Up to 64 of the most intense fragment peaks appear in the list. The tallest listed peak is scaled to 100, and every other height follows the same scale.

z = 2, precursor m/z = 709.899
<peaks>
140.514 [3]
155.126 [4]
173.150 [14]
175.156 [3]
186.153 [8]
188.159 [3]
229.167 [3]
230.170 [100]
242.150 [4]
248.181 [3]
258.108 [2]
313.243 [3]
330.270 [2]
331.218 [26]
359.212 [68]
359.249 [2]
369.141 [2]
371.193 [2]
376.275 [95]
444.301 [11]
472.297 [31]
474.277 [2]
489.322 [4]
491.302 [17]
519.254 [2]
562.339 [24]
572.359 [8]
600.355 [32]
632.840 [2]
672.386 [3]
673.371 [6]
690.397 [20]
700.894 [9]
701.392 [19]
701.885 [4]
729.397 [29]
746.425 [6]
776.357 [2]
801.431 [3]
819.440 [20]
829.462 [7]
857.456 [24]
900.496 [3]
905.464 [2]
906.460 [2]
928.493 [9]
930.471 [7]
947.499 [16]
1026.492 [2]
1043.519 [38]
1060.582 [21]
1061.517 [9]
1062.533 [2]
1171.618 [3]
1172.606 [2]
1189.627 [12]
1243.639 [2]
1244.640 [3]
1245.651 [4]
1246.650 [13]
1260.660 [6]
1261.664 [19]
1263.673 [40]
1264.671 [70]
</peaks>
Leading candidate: [TMT6plex]-ELQEQADK[TMT6plex] (prob. 0.99)
Mods: a TMT 6/10/11-plex tag on the N-terminus and a TMT 6/10/11-plex tag on K8; Matched intensity: 70%; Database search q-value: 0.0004; Source protein: Deubiquitinating protein VCPIP1 (Vcpip1, Q8CF97); Protein positions: 883-890; Organism: Rattus norvegicus; Order not shown by the fragments: none
Peak labels: tag ion = 230.17, y_1 = 376.28, b_1 = 359.21, b_7 = 1043.52, b_3 = 600.36, b_2 = 472.30, b_4 = 729.40, a_1 = 331.22, b_5 = 857.46, y_3 = 562.34, y_7 = 1060.58, y_4 = 690.40, y_5 = 819.44, y_2 = 491.30, y_6 = 947.50, a_2 = 444.30, p-H2O^2 = 700.89, b_6 = 928.49, a_3 = 572.36, a_5 = 829.46, y_6-NH3 = 930.47, y_4-NH3 = 673.37, int(LQ) = 242.15, a_6 = 900.50, y_5-H2O = 801.43, y_4-H2O = 672.39, b_7-NH3 = 1026.49, y_2-NH3 = 474.28, int(LQE) = 371.19, int(QE) = 258.11, y_1-NH3 = 359.25

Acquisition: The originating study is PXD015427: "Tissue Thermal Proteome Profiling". The analysed material came from Rattus norvegicus. Protease: trypsin. Instrument: Q Exactive (fragmentation by HCD).